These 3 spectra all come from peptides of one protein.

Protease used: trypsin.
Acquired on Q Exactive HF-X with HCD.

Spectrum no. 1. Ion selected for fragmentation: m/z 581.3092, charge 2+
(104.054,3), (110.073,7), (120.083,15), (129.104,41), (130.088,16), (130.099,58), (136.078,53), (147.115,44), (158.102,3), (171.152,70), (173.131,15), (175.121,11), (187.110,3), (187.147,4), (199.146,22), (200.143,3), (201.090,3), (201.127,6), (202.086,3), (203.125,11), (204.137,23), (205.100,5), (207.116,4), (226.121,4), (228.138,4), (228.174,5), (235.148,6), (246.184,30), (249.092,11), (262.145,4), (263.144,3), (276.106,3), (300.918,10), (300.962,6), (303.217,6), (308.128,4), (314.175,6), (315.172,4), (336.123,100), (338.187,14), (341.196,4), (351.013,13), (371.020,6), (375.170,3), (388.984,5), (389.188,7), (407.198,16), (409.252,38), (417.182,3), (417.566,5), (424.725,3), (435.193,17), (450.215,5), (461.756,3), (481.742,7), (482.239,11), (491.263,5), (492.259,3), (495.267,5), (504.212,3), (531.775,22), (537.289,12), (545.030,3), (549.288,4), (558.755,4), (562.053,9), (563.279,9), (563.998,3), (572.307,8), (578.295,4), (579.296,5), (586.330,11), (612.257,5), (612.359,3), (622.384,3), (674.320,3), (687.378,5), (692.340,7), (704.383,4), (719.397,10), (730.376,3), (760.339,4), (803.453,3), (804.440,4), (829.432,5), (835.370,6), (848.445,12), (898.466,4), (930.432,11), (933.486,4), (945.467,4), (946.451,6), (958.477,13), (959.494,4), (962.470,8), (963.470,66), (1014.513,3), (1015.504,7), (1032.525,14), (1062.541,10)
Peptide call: VVDEMRVEGK (99%)
Explained peaks:
104.05 imm. M
129.10 y1-H2O
130.09 y1-NH3
147.12 y1
171.15 a2
187.11 y2-NH3
199.15 b2
204.14 y2
314.18 b3
315.17 y3-H2O
424.73 y7^2
482.24 y8^2
531.78 y9^2
572.31 p-H2O^2
719.40 y6
829.43 b7
848.45 y7
945.47 y8-H2O
946.45 y8-NH3
958.48 b8
963.47 y8
1015.50 b9
1062.54 y9

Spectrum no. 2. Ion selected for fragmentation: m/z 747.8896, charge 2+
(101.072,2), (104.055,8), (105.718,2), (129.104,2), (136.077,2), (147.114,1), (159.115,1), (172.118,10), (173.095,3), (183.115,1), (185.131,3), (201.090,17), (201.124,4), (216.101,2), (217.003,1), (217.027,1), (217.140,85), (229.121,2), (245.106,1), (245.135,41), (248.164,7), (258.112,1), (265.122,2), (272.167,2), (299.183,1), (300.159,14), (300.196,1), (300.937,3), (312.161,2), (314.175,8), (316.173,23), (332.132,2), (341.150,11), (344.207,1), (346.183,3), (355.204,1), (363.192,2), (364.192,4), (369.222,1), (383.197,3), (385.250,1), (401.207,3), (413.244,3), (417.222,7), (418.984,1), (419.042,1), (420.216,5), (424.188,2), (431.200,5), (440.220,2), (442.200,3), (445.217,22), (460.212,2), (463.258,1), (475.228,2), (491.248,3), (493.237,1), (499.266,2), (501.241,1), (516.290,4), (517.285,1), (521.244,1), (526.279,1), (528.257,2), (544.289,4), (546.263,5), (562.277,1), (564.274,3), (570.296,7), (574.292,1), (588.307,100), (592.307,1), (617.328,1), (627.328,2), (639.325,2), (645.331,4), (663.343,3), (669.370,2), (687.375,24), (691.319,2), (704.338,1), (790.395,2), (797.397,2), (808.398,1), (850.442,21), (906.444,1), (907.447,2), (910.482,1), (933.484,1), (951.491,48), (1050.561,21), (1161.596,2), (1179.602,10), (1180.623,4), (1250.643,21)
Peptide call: MIAEVTYVPAGDTK (99%)
Explained peaks:
104.06 imm. M
129.10 y1-H2O
136.08 imm. Y
147.11 y1
173.10 int. AE-CO
183.12 int. VT-H2O
185.13 int. IA
201.09 int. AE
201.12 int. VT
217.14 a2
229.12 int. EV
245.14 b2
248.16 y2
265.12 int. TY
300.16 int. AEV
314.18 int. IAE
316.17 b3
341.15 int. PAGD
346.18 int. VTY-H2O
363.19 y3
364.19 int. VTY
401.21 int. AEVT
413.24 int. IAEV
417.22 a4
420.22 y4
442.20 int. PAGDT
445.22 b4
463.26 int. VTYV
491.25 y5
493.24 int. EVTY
516.29 a5
526.28 b5-H2O
544.29 b5
570.30 y6-H2O
588.31 y6
627.33 b6-H2O
645.33 b6
669.37 y7-H2O
687.38 y7
790.40 b7-H2O
808.40 b7
850.44 y8
933.48 y9-H2O
951.49 y9
1050.56 y10
1161.60 y11-H2O
1179.60 y11
1250.64 y12

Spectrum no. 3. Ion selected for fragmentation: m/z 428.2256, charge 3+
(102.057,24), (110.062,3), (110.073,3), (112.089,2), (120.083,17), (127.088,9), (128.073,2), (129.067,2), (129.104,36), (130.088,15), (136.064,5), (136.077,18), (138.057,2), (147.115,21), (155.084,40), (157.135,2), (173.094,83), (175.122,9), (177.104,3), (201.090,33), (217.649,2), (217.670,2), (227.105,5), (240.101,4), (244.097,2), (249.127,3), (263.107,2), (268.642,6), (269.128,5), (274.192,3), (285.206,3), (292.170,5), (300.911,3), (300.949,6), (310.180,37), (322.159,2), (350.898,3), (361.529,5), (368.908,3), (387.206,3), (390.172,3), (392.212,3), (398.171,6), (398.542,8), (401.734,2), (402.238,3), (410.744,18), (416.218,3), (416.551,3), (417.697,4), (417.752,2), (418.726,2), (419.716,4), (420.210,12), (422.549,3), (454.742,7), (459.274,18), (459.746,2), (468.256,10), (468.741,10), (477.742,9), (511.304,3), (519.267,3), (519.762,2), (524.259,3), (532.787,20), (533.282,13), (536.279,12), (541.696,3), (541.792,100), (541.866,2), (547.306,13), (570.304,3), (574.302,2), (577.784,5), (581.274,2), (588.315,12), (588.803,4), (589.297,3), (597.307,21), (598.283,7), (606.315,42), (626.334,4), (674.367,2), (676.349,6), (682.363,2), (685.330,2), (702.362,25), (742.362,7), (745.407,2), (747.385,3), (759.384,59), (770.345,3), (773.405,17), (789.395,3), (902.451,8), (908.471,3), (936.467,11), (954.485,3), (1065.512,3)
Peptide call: AEFDRKPEYK (99%)
Explained peaks:
102.06 imm. E
112.09 imm. R-NH3
120.08 imm. F
129.10 y1-H2O
130.09 y1-NH3
136.08 imm. Y
147.12 y1
173.09 a2
201.09 b2
227.11 int. PE
263.11 int. FD
268.64 y4^2
285.21 int. RK
292.17 y2-H2O
310.18 y2
361.53 y8^3
390.17 int. PEY
401.73 y6-H2O^2
410.74 y6^2
422.55 p-NH3^3
459.75 y7-NH3^2
468.26 y7^2
511.30 int. RKPE
532.79 y8-H2O^2
533.28 y8-NH3^2
536.28 y4
541.79 y8^2
547.31 int. FDRK
597.31 y9-H2O^2
606.32 y9^2
747.39 b6

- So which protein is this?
  GNAT family N-acetyltransferase (RAK27_02420, A0AAW9K2H6, Carnobacterium maltaromaticum).

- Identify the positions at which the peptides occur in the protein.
  MIAEVTYVPAGDTK (19-32), VVDEMRVEGK (57-66), AEFDRKPEYK (77-86).

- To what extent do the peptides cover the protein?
  They cover 34 of 90 residues (38%).